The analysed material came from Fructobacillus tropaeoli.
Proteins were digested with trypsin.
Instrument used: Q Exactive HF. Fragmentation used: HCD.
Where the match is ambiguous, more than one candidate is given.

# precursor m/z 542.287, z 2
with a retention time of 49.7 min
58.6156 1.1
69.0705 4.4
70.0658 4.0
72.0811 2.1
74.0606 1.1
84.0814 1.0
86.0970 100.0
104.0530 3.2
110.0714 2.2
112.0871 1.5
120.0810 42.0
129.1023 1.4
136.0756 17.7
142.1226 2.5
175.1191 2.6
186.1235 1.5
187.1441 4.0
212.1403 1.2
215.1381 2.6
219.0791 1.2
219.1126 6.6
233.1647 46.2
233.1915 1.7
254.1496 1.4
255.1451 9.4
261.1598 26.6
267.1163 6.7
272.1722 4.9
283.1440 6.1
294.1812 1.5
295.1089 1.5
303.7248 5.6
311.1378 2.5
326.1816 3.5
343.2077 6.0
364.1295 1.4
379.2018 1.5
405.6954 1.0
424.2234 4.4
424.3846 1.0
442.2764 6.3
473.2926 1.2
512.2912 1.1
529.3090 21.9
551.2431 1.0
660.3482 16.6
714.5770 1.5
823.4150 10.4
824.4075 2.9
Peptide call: IFYMSVAPR
Probability correct: 99%
Mods: none
Intensity explained: 87%
Organism: Fructobacillus tropaeoli
Measured neutral mass: 1082.559 Da
Residues the ladder does not order: I1-F2
Interpreted peaks:
  70.07 P immonium
  72.08 V immonium
  86.10 L/I immonium
  104.05 M immonium
  112.09 R-NH3 immonium
  120.08 F immonium
  136.08 Y immonium
  175.12 y1
  219.08 int MS
  233.16 a2
  255.15 y2-NH3
  261.16 b2
  267.12 int YM-CO
  272.17 y2
  283.14 int FY-CO
  295.11 int YM
  311.14 int FY
  326.18 y3-NH3
  343.21 y3
  424.22 b3
  442.28 y4
  529.31 y5
  660.35 y6
  823.42 y7